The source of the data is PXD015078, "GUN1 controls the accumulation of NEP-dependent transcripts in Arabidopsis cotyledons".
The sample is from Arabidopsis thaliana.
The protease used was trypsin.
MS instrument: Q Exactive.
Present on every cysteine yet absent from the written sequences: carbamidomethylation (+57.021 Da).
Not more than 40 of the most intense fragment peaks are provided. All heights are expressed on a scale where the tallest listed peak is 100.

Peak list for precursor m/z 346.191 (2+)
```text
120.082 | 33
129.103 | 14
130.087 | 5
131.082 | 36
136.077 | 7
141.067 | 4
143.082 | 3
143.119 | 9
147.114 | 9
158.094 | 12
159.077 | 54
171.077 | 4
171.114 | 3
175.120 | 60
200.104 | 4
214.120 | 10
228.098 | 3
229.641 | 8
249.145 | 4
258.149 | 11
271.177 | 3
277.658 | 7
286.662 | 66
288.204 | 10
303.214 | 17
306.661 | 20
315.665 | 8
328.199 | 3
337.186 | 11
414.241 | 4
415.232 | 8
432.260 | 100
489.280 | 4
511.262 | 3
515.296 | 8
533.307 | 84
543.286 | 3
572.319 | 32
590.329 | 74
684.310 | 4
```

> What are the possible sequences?
TGTSGLR, very high, 99%

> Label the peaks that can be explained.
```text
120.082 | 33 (n/a)
129.103 | 14 (n/a)
130.087 | 5 (n/a)
131.082 | 36 (a2)
136.077 | 7 (n/a)
141.067 | 4 (b2-H2O)
143.082 | 3 (n/a)
143.119 | 9 (GL-CO internal)
147.114 | 9 (n/a)
158.094 | 12 (y1-NH3)
159.077 | 54 (b2)
171.077 | 4 (n/a)
171.114 | 3 (GL internal)
175.120 | 60 (y1)
200.104 | 4 (n/a)
214.120 | 10 (n/a)
228.098 | 3 (n/a)
229.641 | 8 (n/a)
249.145 | 4 (n/a)
258.149 | 11 (y5-H2O++)
271.177 | 3 (y2-NH3)
277.658 | 7 (n/a)
286.662 | 66 (y6-H2O++)
288.204 | 10 (y2)
303.214 | 17 (n/a)
306.661 | 20 (n/a)
315.665 | 8 (n/a)
328.199 | 3 (y3-NH3)
337.186 | 11 (parent-H2O++)
414.241 | 4 (n/a)
415.232 | 8 (y4-NH3)
432.260 | 100 (y4)
489.280 | 4 (n/a)
511.262 | 3 (n/a)
515.296 | 8 (y5-H2O)
533.307 | 84 (y5)
543.286 | 3 (n/a)
572.319 | 32 (y6-H2O)
590.329 | 74 (y6)
684.310 | 4 (n/a)
```

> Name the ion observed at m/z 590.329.
Peak at m/z 590.329, assigned y6: the last 6 residues (GTSGLR), charge 1+.